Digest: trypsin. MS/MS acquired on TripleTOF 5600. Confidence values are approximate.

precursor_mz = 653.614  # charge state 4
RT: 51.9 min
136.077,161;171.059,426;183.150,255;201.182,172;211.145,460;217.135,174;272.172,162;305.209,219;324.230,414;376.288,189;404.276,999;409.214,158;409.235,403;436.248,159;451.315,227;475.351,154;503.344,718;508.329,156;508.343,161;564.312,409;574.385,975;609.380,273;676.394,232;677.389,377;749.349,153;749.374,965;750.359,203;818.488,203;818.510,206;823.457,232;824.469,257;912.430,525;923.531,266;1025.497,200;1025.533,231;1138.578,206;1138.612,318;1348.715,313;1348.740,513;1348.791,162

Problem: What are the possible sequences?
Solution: (+304.21)-VVAPFMSNIPLLLYPQDHPR
Probability: 99%

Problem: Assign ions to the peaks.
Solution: 136.077: imm. Y; 183.150: int(IP-CO); 211.145: int(IP); 272.172: y2; 324.230: int(IPL); 376.288: a1; 404.276: b1; 409.235: y3; 475.351: a2; 503.344: b2; 574.385: b3; 749.374: y6; 818.510: b5; 912.430: y7; 1025.533: y8; 1138.612: y9; 1348.740: y11

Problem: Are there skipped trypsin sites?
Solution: No.

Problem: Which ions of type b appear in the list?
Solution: b1, b2, b3 and b5.